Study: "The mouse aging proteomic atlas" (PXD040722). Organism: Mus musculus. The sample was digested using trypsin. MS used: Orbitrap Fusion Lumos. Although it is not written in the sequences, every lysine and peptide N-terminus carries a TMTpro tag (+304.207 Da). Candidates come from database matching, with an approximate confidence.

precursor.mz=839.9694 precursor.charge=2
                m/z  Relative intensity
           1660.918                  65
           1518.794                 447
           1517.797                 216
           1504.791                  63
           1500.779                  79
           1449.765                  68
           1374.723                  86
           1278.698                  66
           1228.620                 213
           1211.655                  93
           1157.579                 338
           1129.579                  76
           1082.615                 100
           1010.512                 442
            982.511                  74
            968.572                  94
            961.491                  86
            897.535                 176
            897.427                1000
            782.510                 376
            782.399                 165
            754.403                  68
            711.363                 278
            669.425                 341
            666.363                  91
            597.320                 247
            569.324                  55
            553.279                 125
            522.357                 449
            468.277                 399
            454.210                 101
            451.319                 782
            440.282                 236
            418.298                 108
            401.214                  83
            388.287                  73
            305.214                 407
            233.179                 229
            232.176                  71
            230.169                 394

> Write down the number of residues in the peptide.
Residues: 9.

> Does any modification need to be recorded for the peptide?
No modifications to list.

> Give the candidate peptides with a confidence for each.
1. YENADLFAK - 99%

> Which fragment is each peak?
[(305.214, "tag ion"), (440.282, "a1"), (451.319, "y1"), (468.277, "b1"), (522.357, "y2"), (569.324, "a2"), (597.320, "b2"), (669.425, "y3"), (711.363, "b3"), (754.403, "a4"), (782.399, "b4"), (782.510, "y4"), (897.427, "b5"), (897.535, "y5"), (968.572, "y6"), (982.511, "a6"), (1010.512, "b6"), (1082.615, "y7"), (1129.579, "a7"), (1157.579, "b7"), (1211.655, "y8"), (1228.620, "b8")]

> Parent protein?
Protein diaphanous homolog 2 (Diaph2, O70566), residues 662 to 670.

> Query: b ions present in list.
b1, b2, b3, b4, b5, b6, b7 and b8.

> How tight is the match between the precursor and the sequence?
Computed m/z 839.9684, giving +1.1 ppm error.

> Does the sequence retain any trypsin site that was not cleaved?
None.